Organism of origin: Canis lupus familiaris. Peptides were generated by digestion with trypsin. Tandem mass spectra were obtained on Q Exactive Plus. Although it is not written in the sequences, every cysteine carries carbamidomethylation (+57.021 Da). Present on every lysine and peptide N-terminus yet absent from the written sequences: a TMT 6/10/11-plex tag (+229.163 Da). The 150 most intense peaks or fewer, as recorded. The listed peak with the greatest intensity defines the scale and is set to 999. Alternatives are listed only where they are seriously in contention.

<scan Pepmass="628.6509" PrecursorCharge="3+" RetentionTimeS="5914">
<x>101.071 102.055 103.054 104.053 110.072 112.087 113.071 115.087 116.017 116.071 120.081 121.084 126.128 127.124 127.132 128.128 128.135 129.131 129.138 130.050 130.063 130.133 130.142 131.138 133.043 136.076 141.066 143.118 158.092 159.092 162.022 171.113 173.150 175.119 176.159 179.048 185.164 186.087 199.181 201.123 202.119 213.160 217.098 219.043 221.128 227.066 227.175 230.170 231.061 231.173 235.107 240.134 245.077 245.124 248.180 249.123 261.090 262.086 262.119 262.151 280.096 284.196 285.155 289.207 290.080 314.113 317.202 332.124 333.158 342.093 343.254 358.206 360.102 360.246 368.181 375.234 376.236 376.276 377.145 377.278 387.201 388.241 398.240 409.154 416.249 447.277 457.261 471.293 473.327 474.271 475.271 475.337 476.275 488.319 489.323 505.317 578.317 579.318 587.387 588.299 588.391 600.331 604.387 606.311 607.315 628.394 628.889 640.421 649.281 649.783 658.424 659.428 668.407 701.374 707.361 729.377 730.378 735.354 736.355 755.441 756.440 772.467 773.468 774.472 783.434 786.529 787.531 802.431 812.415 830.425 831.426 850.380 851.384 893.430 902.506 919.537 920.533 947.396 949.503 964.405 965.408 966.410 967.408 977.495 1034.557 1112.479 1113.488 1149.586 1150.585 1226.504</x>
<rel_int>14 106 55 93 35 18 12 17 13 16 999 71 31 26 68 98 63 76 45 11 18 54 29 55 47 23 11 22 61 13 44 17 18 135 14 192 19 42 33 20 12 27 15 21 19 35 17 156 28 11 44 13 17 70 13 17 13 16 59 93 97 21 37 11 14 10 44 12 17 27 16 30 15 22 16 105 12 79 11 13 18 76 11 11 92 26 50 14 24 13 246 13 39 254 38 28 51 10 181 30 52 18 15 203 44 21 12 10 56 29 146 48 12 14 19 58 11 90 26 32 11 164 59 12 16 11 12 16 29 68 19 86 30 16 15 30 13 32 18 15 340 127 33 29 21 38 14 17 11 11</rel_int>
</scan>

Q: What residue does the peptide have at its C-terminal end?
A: Residue: arginine (R).

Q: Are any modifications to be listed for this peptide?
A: No modification to report.

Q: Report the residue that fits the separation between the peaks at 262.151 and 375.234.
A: A residue mass of 113.084, that of leucine or isoleucine (L/I), matches the observed gap of 113.083.

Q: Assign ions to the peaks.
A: {"175.119": "y(1) +R", "262.151": "y(2) +S", "375.234": "y(3) +L", "488.319": "y(4) +L", "587.387": "y(5) +V", "658.424": "y(6) +A", "772.467": "y(7) +N", "919.537": "y(8) +F", "1034.557": "y(9) +D", "1149.586": "y(10) +D", "317.202": "b(1) +S", "388.241": "b(2) +A", "475.271": "b(3) +S", "606.311": "b(4) +M", "735.354": "b(5) +E", "850.380": "b(6) +D", "965.408": "b(7) +D", "1112.479": "b(8) +F", "158.092": "y(1)-NH3", "245.124": "y(2)-NH3", "358.206": "y(3)-NH3", "471.293": "y(4)-NH3", "755.441": "y(7)-NH3", "902.506": "y(8)-NH3", "457.261": "b(3)-H2O", "588.299": "b(4)-H2O", "947.396": "b(7)-H2O", "289.207": "a(1)", "360.246": "a(2)", "447.277": "a(3)", "578.317": "a(4)", "707.361": "a(5)", "143.118": "AV-CO internal", "171.113": "AV internal", "185.164": "VL-CO internal", "186.087": "NA internal", "199.181": "LL-CO internal", "201.123": "LS internal", "213.160": "VL internal", "227.066": "ED-H2O internal", "227.175": "LL internal", "231.061": "DD internal", "245.077": "ED internal", "261.090": "ME internal", "262.119": "FN internal", "284.196": "AVL internal", "285.155": "NAV internal", "333.158": "FNA internal", "342.093": "EDD-H2O internal", "360.102": "EDD internal", "377.145": "DFN internal", "398.240": "NAVL internal", "102.055": "immonium E", "104.053": "immonium M", "112.087": "immonium R-NH3", "120.081": "immonium F", "230.170": "tag ion", "126.128": "tag reporter", "127.124": "tag reporter", "127.132": "tag reporter", "128.128": "tag reporter", "128.135": "tag reporter", "129.131": "tag reporter", "129.138": "tag reporter", "130.133": "tag reporter", "130.142": "tag reporter", "131.138": "tag reporter", "121.084": "immonium F M+1", "231.173": "tag ion M+1", "376.236": "y(3) M+1", "476.275": "b(3) M+1", "489.323": "y(4) M+1", "579.318": "a(4) M+1", "588.391": "y(5) M+1", "607.315": "b(4) M+1", "659.428": "y(6) M+1", "736.355": "b(5) M+1", "756.440": "y(7)-NH3 M+1", "773.468": "y(7) M+1", "774.472": "y(7) M+2", "851.384": "b(6) M+1", "920.533": "y(8) M+1", "966.410": "b(7) M+1", "967.408": "b(7) M+2", "1113.488": "b(8) M+1", "1150.585": "y(10) M+1"}

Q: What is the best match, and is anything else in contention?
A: SASMEDDFNAVLLSR
Estimated confidence: 99%

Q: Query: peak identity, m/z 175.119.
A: The ion observed at m/z 175.119 is y(1). It represents the last residue (R), charge 1+.